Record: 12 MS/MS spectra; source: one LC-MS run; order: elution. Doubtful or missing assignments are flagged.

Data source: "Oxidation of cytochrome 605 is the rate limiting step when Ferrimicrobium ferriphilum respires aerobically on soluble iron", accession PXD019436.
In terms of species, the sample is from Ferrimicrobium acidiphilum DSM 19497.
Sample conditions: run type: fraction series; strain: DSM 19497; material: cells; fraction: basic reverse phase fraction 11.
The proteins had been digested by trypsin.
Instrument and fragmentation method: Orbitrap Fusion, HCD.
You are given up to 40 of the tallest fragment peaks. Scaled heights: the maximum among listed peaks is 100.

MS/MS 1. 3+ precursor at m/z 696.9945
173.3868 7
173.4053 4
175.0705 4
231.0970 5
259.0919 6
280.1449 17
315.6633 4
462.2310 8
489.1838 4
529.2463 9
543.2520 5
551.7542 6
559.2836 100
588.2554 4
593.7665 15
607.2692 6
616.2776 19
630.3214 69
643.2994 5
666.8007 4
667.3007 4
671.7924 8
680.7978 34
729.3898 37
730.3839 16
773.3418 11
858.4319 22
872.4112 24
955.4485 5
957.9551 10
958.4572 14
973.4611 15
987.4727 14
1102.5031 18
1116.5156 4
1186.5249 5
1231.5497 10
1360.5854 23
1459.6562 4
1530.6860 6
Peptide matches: {"SSPSREEVTEEEVAPSAER": 0.99}
Modifications: none | Chemical formula: C84H137N25O37 | Precursor mass error: +0.5 ppm | Share of listed intensity explained: 87% | Bonds covered: 10 of 18 | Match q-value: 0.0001 | Observed mass: 2087.962 Da | Order not fixed by the main ion series: P3-E7, S16-R19
Peak assignments: y5+ at 559.2836, y6+ at 630.3214, y7+ at 729.3898, b12++ at 680.7978, b8+ at 872.4112, b12+ at 1360.5854, y8+ at 858.4319, b11++ at 616.2776, b10+ at 1102.5031, y5++ at 280.1449, b9+ at 973.4611, y9+ at 987.4727, y17++ M+1 at 958.4572, b7+ at 773.3418, y17++ at 957.9551, b11+ at 1231.5497, y4+ at 462.2310, b12-H2O++ at 671.7924, b10++ at 551.7542, b14+ at 1530.6860, int. EE at 259.0919, b11-H2O++ at 607.2692, int. TE at 231.0970, b9-H2O+ at 955.4485, int. TEEE at 489.1838, b13+ at 1459.6562, b2+ at 175.0705, y10+ at 1116.5156, y6++ at 315.6633

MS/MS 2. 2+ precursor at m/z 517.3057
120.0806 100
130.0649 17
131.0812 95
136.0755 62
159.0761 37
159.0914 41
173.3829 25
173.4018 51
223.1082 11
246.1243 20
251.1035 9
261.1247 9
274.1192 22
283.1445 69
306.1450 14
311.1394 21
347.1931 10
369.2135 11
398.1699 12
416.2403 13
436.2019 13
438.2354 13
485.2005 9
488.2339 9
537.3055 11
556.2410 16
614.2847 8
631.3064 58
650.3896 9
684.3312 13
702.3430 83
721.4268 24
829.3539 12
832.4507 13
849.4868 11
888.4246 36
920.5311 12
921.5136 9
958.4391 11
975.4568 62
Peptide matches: {"LAQALVYGAK": 0.90}
Modifications: none | Chemical formula: C48H80N12O13 | Precursor mass error: +0.1 ppm | Share of listed intensity explained: 13% | Bonds covered: 6 of 9 | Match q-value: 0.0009 | Observed mass: 1032.597 Da | Order not fixed by the main ion series: Y7-K10
Peak assignments: imm Y at 136.0755, y7+ at 721.4268, y4+ at 438.2354, y9+ at 920.5311, y5+ at 537.3055, y8+ at 849.4868, y6+ at 650.3896

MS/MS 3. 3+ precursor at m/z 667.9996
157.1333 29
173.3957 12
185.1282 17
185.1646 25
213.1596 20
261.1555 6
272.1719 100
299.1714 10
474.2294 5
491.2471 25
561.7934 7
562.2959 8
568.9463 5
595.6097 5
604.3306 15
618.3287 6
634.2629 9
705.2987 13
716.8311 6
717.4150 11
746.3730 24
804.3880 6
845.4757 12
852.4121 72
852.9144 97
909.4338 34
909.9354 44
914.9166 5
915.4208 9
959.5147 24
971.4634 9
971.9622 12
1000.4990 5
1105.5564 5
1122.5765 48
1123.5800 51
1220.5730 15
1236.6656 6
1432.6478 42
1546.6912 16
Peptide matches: {"ALNPDLRPGSYLAC(cam)SDPR": 0.90}
Modifications: carbamidomethylation on C14 | Chemical formula: C85H136N26O28S | Precursor mass error: +1.6 ppm | Share of listed intensity explained: 52% | Bonds covered: 7 of 17 | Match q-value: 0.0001 | Observed mass: 2000.977 Da | Order not fixed by the main ion series: A1-L2, P4-D5, L6-L12, S15-D16, P17-R18
Peak assignments: y2+ at 272.1719, y15++ M+1 at 852.9144, y15++ at 852.4121, y16++ M+1 at 909.9354, y16++ at 909.4338, a2+ at 157.1333, y13++ at 746.3730, b2+ at 185.1282, y6+ at 705.2987, b3+ at 299.1714, y5+ at 634.2629, y4+ at 474.2294

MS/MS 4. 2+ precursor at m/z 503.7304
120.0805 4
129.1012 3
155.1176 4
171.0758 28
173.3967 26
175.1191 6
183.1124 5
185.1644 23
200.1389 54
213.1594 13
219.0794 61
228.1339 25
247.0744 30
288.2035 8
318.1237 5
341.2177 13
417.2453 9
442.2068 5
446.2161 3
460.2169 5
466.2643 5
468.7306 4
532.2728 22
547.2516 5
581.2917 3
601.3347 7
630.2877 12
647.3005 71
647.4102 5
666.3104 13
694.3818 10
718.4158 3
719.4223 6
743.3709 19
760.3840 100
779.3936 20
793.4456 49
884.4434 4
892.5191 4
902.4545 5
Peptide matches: {"DMLDDELR": 0.99}
Modifications: none | Chemical formula: C40H67N11O17S | Precursor mass error: +2.5 ppm | Share of listed intensity explained: 44% | Bonds covered: 7 of 7 | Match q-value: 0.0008 | Observed mass: 1005.446 Da | Order not fixed by the main ion series: none
Peak assignments: y6+ at 760.3840, y5+ at 647.3005, a2+ at 219.0794, b2+ at 247.0744, y4+ at 532.2728, y3+ at 417.2453, y2+ at 288.2035, y1+ at 175.1191, y7++ at 446.2161

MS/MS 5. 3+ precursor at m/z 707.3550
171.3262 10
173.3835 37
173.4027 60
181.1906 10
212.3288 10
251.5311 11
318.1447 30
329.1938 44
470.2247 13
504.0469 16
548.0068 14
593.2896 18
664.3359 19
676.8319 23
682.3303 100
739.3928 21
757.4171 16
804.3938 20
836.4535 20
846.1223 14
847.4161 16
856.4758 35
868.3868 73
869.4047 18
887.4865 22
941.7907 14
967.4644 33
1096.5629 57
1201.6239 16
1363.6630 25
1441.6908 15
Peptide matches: {"SAISEVGLPEGLVGM(ox)ATETSR": 0.90}
Modifications: oxidation on M15 | Chemical formula: C88H150N24O34S | Precursor mass error: -1.7 ppm | Share of listed intensity explained: 43% | Bonds covered: 5 of 20 | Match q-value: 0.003 | Observed mass: 2119.043 Da | Order not fixed by the main ion series: S1-L8, P9-L12, G14-M15, T17-R21
Peak assignments: y13++ at 682.3303, y8+ at 868.3868, y9+ at 967.4644, y13+ at 1363.6630, b8-H2O+ at 739.3928, y8-CH4SO+ at 804.3938, b9-H2O+ at 836.4535, y6+ at 664.3359, y5+ at 593.2896, b8+ at 757.4171, b5-H2O+ at 470.2247

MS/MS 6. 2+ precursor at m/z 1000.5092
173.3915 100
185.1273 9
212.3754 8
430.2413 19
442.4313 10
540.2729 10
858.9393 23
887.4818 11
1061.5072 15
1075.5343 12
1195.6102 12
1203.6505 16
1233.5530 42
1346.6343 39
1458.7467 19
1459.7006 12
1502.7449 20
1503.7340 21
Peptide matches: {"LALAEGVLGDDGSMGALPSAR": 0.90}
Modifications: none | Chemical formula: C84H142N24O30S | Precursor mass error: -0.3 ppm | Share of listed intensity explained: 36% | Bonds covered: 6 of 20 | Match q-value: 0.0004 | Observed mass: 1999.004 Da | Order not fixed by the main ion series: L1-A2, L3-E5, G6-V7, G9-D10, D11-L17, P18-R21
Peak assignments: y13+ at 1233.5530, y14+ at 1346.6343, y16+ at 1502.7449, y4+ at 430.2413, y11+ at 1061.5072, b2+ at 185.1273

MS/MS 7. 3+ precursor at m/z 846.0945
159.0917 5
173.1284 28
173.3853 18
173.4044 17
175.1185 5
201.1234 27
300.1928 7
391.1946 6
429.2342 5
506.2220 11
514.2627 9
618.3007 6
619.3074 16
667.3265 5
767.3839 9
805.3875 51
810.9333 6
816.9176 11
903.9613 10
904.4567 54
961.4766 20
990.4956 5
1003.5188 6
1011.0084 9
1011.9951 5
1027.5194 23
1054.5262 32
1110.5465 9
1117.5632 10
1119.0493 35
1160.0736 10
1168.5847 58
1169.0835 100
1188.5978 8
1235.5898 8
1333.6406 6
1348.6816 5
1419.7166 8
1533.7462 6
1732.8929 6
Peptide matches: {"TVVESVDADRYLANVVWLDTDR": 0.99}
Modifications: none | Chemical formula: C111H174N30O38 | Precursor mass error: +0.4 ppm | Share of listed intensity explained: 86% | Bonds covered: 17 of 21 | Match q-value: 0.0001 | Observed mass: 2535.262 Da | Order not fixed by the main ion series: T1-V2, A8-D9, R10-Y11, T20-D21
Peak assignments: y20++ M+1 at 1169.0835, y20++ at 1168.5847, y7+ at 904.4567, y6+ at 805.3875, y19++ at 1119.0493, y18++ at 1054.5262, a2+ at 173.1284, b2+ at 201.1234, y16++ at 961.4766, y5+ at 619.3074, y4+ at 506.2220, b15++ at 816.9176, y15++ at 903.9613, y9+ at 1117.5632, y20-NH3++ at 1160.0736, y17++ at 1011.0084, b14++ at 767.3839, y19-NH3++ at 1110.5465, b13+ at 1419.7166, y10+ at 1188.5978, b11+ at 1235.5898, b3+ at 300.1928, y8+ at 1003.5188, y13++ at 810.9333, y3+ at 391.1946, b11++ at 618.3007, b14+ at 1533.7462, imm W at 159.0917, b12+ at 1348.6816, b4+ at 429.2342, y1+ at 175.1185

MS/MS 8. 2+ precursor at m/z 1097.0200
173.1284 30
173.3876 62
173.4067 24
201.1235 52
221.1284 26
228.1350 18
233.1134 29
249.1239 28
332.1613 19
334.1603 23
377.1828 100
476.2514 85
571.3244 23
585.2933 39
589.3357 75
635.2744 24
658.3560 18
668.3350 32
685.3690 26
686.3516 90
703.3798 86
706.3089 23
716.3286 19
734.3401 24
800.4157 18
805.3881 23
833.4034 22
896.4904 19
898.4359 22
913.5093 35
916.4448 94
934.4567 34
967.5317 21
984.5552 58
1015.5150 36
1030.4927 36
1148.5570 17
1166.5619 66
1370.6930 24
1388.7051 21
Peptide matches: no peptide assigned
Observed mass: 2192.025 Da

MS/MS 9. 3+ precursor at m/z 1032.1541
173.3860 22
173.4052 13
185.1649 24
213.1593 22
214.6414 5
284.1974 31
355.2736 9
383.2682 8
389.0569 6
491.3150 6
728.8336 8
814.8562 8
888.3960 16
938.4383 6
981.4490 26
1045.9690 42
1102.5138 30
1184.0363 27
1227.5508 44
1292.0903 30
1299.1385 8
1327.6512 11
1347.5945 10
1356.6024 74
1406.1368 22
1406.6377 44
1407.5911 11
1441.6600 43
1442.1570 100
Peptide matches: {"VIAVEESYLESVFGDEYRDYC(cam)AQVPR": 0.90}
Modifications: carbamidomethylation on C21 | Chemical formula: C137H204N34O46S | Precursor mass error: +0.5 ppm | Share of listed intensity explained: 88% | Bonds covered: 12 of 25 | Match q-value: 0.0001 | Observed mass: 3093.440 Da | Order not fixed by the main ion series: V1-I2, S11-V12, G14-D15, E16-R26
Peak assignments: y24++ M+1 at 1442.1570, y22++ at 1356.6024, y23++ M+1 at 1406.6377, y20++ at 1227.5508, y24++ at 1441.6600, y17++ at 1045.9690, b3+ at 284.1974, y18++ at 1102.5138, y21++ at 1292.0903, y19++ at 1184.0363, y16++ at 981.4490, a2+ at 185.1649, y23++ at 1406.1368, b2+ at 213.1593, y14++ at 888.3960, y22-H2O++ at 1347.5945, a4+ at 355.2736, y13++ at 814.8562, y11++ at 728.8336, b4+ at 383.2682

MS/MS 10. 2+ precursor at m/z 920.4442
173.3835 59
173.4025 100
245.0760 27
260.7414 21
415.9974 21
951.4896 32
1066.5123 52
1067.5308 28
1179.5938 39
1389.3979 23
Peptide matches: {"DEVGM(ox)IIDSLDSNIFR": 0.90}
Modifications: oxidation on M5 | Chemical formula: C78H126N20O29S | Precursor mass error: +1.0 ppm | Share of listed intensity explained: 37% | Bonds covered: 4 of 15 | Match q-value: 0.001 | Observed mass: 1838.874 Da | Order not fixed by the main ion series: D1-E2, V3-I6, S9-R16
Peak assignments: y9+ at 1066.5123, y10+ at 1179.5938, y8+ at 951.4896, b2+ at 245.0760

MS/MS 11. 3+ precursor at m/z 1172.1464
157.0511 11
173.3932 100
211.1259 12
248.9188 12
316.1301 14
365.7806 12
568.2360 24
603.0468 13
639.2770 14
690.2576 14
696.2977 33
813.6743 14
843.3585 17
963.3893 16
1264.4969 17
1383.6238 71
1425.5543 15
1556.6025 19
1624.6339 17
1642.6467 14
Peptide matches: no confident match
Observed mass: 3513.417 Da

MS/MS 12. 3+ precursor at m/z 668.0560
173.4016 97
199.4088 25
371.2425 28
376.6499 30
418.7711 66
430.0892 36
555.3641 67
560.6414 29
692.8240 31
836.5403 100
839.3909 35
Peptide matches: {"LTLPFNYLGFPALALPVR": 0.60}
Observed mass: 2001.146 Da
Peak assignments: y8+ at 836.5403, y5+ at 555.3641, y8++ at 418.7711, y3+ at 371.2425